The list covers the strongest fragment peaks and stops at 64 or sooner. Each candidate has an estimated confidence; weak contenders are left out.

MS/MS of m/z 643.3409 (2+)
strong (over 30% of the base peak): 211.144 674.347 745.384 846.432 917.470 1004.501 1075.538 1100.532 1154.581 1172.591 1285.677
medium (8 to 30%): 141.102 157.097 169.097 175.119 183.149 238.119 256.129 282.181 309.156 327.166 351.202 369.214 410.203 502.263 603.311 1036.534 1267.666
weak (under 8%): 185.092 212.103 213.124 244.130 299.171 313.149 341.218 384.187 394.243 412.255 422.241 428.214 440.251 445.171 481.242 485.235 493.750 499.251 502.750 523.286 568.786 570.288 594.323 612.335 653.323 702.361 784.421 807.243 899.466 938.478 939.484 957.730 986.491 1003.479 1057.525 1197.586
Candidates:
- LPASATAATPTER	0.99
Mods: none
Formula: C54H92N16O20
Error: -0.1 ppm
Intensity explained: 84%
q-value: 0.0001
Protein: Zinc finger protein 771 (Znf771, Q8BJ90)
Location: 298-310
Fragment assignments: 175.119 y1 | 502.263 y4 | 603.311 y5 | 674.347 y6 | 745.384 y7 | 846.432 y8 | 917.470 y9 | 1004.501 y10 | 502.750 y10^2+ | 1075.538 y11 | 1172.591 y12 | 211.144 b2 | 282.181 b3 | 369.214 b4 | 440.251 b5 | 612.335 b7 | 784.421 b9 | 485.235 y4-NH3 | 899.466 y9-H2O | 986.491 y10-H2O | 493.750 y10-H2O^2+ | 1057.525 y11-H2O | 1154.581 y12-H2O | 351.202 b4-H2O | 422.241 b5-H2O | 523.286 b6-H2O | 594.323 b7-H2O | 183.149 a2 | 341.218 a4 | 412.255 a5 | 1285.677 prec | 141.102 PA-CO internal | 169.097 PA internal | 238.119 PAS-H2O internal | 244.130 ATA internal | 256.129 PAS internal | 327.166 PASA internal | 428.214 PASAT internal | 499.251 PASATA internal

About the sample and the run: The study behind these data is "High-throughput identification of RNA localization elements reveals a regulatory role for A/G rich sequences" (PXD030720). The sample was obtained from Mus musculus. Recorded for this sample: material: RNA pull-down eluate from differentiated neuronal cell lysate; extract: desthiobiotinylated RNA affinity purification. Protein cleavage by trypsin. Source instrument: Q Exactive HF. Where isotope peaks gave a fragment's charge, it was converted to its singly charged m/z.